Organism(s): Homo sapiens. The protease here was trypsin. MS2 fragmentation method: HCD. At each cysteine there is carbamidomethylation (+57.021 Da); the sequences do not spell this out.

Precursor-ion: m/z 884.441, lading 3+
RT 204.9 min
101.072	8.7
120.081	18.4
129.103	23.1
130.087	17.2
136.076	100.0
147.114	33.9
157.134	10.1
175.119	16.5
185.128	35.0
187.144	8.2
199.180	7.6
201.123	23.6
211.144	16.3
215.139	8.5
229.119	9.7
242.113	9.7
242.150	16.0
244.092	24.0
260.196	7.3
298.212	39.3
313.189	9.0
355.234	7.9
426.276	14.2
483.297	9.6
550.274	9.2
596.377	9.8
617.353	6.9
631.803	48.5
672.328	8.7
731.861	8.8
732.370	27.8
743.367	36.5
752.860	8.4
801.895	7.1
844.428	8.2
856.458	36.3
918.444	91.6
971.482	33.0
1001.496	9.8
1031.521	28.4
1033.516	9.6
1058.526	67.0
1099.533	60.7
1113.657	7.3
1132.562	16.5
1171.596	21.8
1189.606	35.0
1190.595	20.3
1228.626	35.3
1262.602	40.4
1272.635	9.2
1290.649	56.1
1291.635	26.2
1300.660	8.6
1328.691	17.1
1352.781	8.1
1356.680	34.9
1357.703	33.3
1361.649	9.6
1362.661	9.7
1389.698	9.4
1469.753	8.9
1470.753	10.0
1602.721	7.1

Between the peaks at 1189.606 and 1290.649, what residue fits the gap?
A residue mass of 101.048, that of threonine (T), matches the observed gap of 101.043.

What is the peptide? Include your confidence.
1. RAEISN[Deamidated]AIDQYVTGTIGEDEDLIK: 99%

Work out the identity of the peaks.
y1 = 147.114; y2 = 260.196; y3 2+ = 187.144; y5 = 617.353; y6 = 732.370; y8 = 918.444; y9 = 1031.521; y10 = 1132.562; y11 = 1189.606; y12 = 1290.649; y13 = 1389.698; b6 = 672.328; b7 = 743.367; b8 = 856.458; b9 = 971.482; b10 = 1099.533; b10 2+ = 550.274; b11 = 1262.602; b11 2+ = 631.803; b12 = 1361.649; b13 2+ = 731.861; y1-H2O = 129.103; y1-NH3 = 130.087; y11-H2O = 1171.596; y12-H2O = 1272.635; b15-H2O 2+ = 801.895; int AI-CO = 157.134; int AI = 185.128; int IS = 201.123; int TI = 215.139; int ID = 229.119; int DQ = 244.092; imm Q = 101.072; imm Y = 136.076; b12 13C = 1362.661

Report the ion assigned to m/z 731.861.
The signal at m/z 731.861 is annotated b13 2+: the first 13 residues (RAEISNAIDQYVT), charge 2+.